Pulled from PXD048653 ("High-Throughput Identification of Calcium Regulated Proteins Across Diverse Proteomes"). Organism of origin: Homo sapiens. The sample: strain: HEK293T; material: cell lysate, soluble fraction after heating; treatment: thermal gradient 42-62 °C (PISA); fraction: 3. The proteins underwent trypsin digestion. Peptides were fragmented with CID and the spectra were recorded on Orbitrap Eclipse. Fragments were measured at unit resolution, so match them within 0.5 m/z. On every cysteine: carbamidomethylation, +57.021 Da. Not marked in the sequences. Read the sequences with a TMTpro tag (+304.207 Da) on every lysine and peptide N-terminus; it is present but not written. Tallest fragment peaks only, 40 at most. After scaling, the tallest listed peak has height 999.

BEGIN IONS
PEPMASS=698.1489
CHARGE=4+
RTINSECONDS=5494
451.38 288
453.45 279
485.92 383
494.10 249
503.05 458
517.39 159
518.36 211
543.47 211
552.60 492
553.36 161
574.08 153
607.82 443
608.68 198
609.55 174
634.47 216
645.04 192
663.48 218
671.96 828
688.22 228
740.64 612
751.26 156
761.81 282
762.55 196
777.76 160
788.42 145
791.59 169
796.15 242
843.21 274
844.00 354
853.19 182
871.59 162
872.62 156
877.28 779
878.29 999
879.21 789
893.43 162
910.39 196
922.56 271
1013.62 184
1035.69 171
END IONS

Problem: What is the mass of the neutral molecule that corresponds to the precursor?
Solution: First m/z − 1.00728, then × 4: 2788.566 Da.

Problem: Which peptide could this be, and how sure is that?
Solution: IVFSGNLFQHQEDSKK
Estimated probability: 99%

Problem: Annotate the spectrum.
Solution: 451.38 y(1), 485.92 y(3)++, 543.47 y(4)++, 607.82 y(5)++, 671.96 y(6)++, 740.64 y(7)++, 878.29 y(9)++, 517.39 b(2), 922.56 b(6), 1035.69 b(7), 788.42 b(11)++, 853.19 b(12)++, 910.39 b(13)++, 844.00 b(12)-H2O++

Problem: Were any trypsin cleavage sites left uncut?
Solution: Uncut after K15; total 1.